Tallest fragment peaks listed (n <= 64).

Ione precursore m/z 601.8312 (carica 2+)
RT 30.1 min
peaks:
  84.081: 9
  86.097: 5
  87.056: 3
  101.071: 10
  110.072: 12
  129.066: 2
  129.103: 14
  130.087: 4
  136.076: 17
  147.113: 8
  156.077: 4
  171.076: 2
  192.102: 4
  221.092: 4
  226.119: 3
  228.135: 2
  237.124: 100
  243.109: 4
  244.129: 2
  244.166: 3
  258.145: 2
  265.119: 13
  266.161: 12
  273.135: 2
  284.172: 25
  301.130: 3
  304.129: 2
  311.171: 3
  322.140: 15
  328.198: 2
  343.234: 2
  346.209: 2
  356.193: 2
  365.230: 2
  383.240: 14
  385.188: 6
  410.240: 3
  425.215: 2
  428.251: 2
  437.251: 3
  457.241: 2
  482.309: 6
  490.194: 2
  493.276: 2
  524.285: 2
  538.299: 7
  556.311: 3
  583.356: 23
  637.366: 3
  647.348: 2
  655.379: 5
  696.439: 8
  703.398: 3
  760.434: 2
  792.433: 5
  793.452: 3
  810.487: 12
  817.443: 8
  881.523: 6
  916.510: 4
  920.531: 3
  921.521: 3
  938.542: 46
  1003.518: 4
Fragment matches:
84.081: immonium K-NH3
86.097: immonium L/I
87.056: immonium N
101.071: internal GA-CO
110.072: immonium H
129.066: internal GA
129.103: y1-H2O
130.087: y1-NH3
136.076: immonium Y
147.113: y1
221.092: internal YG
228.135: internal NI
237.124: a2
243.109: internal GAN
265.119: b2
266.161: y2-H2O
284.172: y2
304.129: b3-H2O
322.140: b3
356.193: internal GANI
365.230: y3-H2O
383.240: y3
428.251: internal NITV
437.251: internal TVVH
482.309: y4
490.194: b5-NH3
583.356: y5
696.439: y6
793.452: y7-NH3
810.487: y7
881.523: y8
920.531: y9-H2O
921.521: y9-NH3
938.542: y9
Proposed peptides:
1. TYGANITVVHK: almost certain, 99%
PTMs: none
Molecular formula: C54H87N15O16
Theoretical neutral mass: 1201.6455 Da
Precursor mass error: +1.9 ppm
Share of listed intensity explained: 80%
Bonds covered: 9 of 10
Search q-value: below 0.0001
Order taken from the database: T1-Y2

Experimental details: The sample: organism: Treponema phagedenis; material: cell pellet. Proteins were proteolysed with trypsin. Data were collected on Q Exactive.